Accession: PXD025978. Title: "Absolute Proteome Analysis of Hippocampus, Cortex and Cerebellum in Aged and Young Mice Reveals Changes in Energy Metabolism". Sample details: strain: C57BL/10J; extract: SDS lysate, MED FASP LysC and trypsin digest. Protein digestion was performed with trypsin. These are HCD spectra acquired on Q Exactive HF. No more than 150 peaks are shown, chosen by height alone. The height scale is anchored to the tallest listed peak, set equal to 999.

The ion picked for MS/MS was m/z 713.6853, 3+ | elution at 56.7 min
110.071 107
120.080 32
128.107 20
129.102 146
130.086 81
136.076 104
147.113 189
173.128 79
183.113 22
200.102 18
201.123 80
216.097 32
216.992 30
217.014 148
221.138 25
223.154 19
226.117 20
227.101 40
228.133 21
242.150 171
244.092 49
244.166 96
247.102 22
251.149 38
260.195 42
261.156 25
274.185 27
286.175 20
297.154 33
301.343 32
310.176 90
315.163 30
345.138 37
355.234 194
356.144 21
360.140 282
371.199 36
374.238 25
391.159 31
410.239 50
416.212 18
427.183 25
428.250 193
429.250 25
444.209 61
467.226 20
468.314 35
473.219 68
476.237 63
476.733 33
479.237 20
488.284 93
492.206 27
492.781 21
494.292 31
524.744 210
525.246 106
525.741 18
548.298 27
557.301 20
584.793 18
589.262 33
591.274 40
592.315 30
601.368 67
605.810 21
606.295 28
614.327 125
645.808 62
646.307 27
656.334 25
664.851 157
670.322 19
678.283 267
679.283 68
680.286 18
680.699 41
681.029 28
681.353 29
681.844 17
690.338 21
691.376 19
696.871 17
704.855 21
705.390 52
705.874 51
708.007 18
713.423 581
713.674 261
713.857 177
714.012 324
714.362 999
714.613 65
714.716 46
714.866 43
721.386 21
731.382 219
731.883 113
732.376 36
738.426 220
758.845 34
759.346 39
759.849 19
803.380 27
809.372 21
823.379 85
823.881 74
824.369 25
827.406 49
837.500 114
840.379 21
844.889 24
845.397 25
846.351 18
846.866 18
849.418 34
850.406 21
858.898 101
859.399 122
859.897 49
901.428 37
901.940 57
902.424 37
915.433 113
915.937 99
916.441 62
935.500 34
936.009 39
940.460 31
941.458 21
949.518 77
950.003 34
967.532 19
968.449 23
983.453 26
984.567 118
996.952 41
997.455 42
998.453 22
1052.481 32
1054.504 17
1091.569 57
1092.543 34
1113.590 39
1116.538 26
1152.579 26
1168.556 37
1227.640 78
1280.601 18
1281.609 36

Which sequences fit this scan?
  RDYQDVRN[+0.9840]EIPEEALYK	fairly confident

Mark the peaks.
| m/z | ion |
|---|---|
| 129.102 | y_1-H2O |
| 130.086 | y_1-NH3 |
| 136.076 | imm Y |
| 147.113 | y_1 |
| 310.176 | y_2 |
| 356.144 | int(PEE) |
| 416.212 | y_7-H2O++ |
| 427.183 | int(PEEA) |
| 467.226 | b_7++ |
| 494.292 | y_4 |
| 524.744 | b_8++ |
| 525.246 | b_8++ isotope |
| 589.262 | b_9++ |
| 645.808 | b_10++ |
| 646.307 | b_10++ isotope |
| 678.283 | b_5 |
| 679.283 | b_5 isotope |
| 680.286 | b_5 2nd isotope |
| 681.844 | y_11++ |
| 708.007 | prec-NH3+++ |
| 731.382 | y_12++ |
| 731.883 | y_12++ isotope |
| 758.845 | b_12++ |
| 759.346 | b_6-H2O |
| 823.379 | b_13++ |
| 823.881 | b_13++ isotope |
| 849.418 | y_7 |
| 858.898 | b_14++ |
| 859.399 | b_14++ isotope |
| 859.897 | b_14++ 2nd isotope |
| 915.433 | b_15++ |
| 915.937 | b_15++ isotope |
| 916.441 | b_15++ 2nd isotope |
| 983.453 | y_16-NH3++ |
| 996.952 | b_16++ |
| 997.455 | b_16++ isotope |
| 1091.569 | y_9 |

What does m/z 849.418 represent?
m/z 849.418: y_7, the last 7 residues (PEEALYK), charge 1+.

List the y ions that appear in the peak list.
y1, y2, y4, y7, y9, y11 and y12.

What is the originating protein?
Plasma membrane calcium-transporting ATPase 1 (Atp2b1, G5E829), residues 558 to 574.